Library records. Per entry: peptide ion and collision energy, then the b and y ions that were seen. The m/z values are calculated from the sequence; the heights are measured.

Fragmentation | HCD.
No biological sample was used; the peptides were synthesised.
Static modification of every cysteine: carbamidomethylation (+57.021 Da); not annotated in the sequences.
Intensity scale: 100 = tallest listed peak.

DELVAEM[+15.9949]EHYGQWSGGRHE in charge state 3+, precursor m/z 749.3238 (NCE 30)
148.060 / 5.7 [y(1)]
245.077 / 100.0 [b(2)]
285.119 / 6.8 [y(2)]
321.651 / 1.6 [y(6) 2+]
358.161 / 56.7 [b(3)]
414.691 / 2.2 [y(7) 2+]
457.229 / 6.9 [b(4)]
498.242 / 2.1 [y(4)]
528.266 / 2.9 [b(5)]
555.263 / 11.4 [y(5)]
642.295 / 16.9 [y(6)]
657.292 / 11.6 [y(11) 2+]
721.813 / 5.6 [y(12) 2+]
795.331 / 9.1 [y(13) 2+]
828.375 / 18.4 [y(7)]
859.852 / 12.6 [y(14) 2+]
895.371 / 63.7 [y(15) 2+]
944.905 / 30.7 [y(16) 2+]
956.433 / 3.2 [y(8)]
1001.447 / 11.5 [y(17) 2+]
1013.455 / 14.3 [y(9)]
1176.518 / 7.1 [y(10)]

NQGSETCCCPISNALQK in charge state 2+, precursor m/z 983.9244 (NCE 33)
147.113 / 14.0 [y(1)]
243.109 / 60.2 [b(2)]
275.171 / 27.1 [y(2)]
300.130 / 21.0 [b(3)]
387.162 / 10.3 [b(4)]
388.255 / 24.8 [y(3)]
459.293 / 25.1 [y(4)]
516.205 / 7.2 [b(5)]
573.336 / 27.5 [y(5)]
617.253 / 5.3 [b(6)]
660.367 / 85.4 [y(6)]
675.802 / 2.6 [y(11) 2+]
726.326 / 1.9 [y(12) 2+]
773.452 / 8.8 [y(7)]
777.283 / 2.5 [b(7)]
870.504 / 100.0 [y(8)]
937.314 / 2.4 [b(8)]
1030.535 / 43.2 [y(9)]
1097.344 / 3.2 [b(9)]
1190.566 / 32.3 [y(10)]
1307.481 / 2.2 [b(11)]
1350.596 / 33.8 [y(11)]
1451.644 / 25.2 [y(12)]
1580.687 / 6.6 [y(13)]
1667.719 / 3.0 [y(14)]
1724.740 / 6.2 [y(15)]

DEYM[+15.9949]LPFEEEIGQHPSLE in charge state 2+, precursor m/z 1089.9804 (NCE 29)
148.060 / 0.7 [y(1)]
245.077 / 17.2 [b(2)]
408.140 / 56.6 [b(3)]
445.229 / 13.0 [y(4)]
555.176 / 100.0 [b(4)]
582.288 / 13.8 [y(5)]
668.260 / 23.2 [b(5)]
710.347 / 2.4 [y(6)]
756.354 / 15.8 [y(13) 2+]
765.312 / 2.1 [b(6)]
767.368 / 27.2 [y(7)]
812.896 / 8.5 [y(14) 2+]
880.452 / 11.2 [y(8)]
886.414 / 1.2 [y(15) 2+]
912.381 / 1.8 [b(7)]
967.946 / 2.0 [y(16) 2+]
1009.495 / 9.0 [y(9)]
1041.423 / 2.7 [b(8)]
1138.537 / 11.5 [y(10)]
1170.466 / 0.7 [b(9)]
1267.580 / 7.6 [y(11)]
1299.509 / 0.8 [b(10)]
1414.649 / 3.3 [y(12)]
1511.701 / 31.9 [y(13)]
1624.785 / 1.0 [y(14)]